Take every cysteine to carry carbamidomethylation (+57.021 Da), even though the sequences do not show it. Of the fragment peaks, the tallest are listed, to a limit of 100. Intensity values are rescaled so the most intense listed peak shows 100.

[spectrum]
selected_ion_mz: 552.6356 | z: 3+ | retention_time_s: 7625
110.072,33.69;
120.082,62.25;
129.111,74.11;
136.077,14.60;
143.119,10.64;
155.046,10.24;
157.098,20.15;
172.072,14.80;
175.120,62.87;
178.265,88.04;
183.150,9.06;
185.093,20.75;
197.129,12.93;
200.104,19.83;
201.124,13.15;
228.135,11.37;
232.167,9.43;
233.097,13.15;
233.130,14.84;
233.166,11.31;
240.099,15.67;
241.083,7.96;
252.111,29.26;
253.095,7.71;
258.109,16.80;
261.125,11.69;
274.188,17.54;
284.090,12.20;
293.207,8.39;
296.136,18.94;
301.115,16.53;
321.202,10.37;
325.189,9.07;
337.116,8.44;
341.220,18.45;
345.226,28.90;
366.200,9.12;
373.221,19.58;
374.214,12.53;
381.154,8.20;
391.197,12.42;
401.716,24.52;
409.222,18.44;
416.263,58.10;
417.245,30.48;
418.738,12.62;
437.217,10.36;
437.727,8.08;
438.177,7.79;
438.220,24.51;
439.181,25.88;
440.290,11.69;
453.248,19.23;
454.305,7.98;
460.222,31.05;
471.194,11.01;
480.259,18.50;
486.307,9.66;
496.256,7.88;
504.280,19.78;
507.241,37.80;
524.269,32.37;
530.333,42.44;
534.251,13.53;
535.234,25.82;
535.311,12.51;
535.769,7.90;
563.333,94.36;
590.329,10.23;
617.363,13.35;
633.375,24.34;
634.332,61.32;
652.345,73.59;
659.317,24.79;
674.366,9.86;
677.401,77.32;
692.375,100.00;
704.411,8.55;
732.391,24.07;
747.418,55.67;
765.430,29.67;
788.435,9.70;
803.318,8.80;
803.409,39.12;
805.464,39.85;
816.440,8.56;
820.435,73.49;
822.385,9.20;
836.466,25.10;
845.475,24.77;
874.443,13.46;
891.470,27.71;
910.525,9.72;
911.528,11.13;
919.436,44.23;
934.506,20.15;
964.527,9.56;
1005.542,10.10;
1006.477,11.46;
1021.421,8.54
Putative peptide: SAHIAATLAQEFAAVR, almost certain, 99%
Mods: none
Intensity explained: 45%
Backbone bonds with an ion: 12 of 15
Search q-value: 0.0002
From protein: Probable pyrroline-5-carboxylate reductase protein (RHE_PF00430, Q2JYL6)
Organism: Rhizobium etli
Order not shown by the fragments: S1-H3, A6-T7
Explained peaks:
mz,ion
110.072,imm(H)
120.082,imm(F)
175.120,y1
200.104,internal-AQ
240.099,internal-QE-18
258.109,internal-QE
274.188,y2
296.136,b3
345.226,y3
374.214,b8-18(2+)
401.716,y7-18(2+)
409.222,b4
416.263,y4
418.738,b9(2+)
437.727,y8-17(2+)
480.259,b5
563.333,y5
634.332,b7-18
652.345,b7
674.366,y6-18
692.375,y6
732.391,b15-18(2+)
747.418,b8-18
765.430,b8
803.409,y7-17
820.435,y7
836.466,b9
874.443,y8-17
891.470,y8
964.527,b10

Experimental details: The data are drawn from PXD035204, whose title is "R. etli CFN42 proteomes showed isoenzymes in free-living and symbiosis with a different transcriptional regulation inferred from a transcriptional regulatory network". The sample was obtained from Rhizobium etli CFN 42. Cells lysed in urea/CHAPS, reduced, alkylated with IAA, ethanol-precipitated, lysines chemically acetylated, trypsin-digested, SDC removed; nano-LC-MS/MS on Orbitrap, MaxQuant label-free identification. The sample: strain: CFN42; material: bacteroids from root nodules; setting: symbiosis with Phaseolus vulgaris; time: 18 days post-inoculation. Enzyme: trypsin. Spectra were acquired by HCD fragmentation; the instrument was LTQ.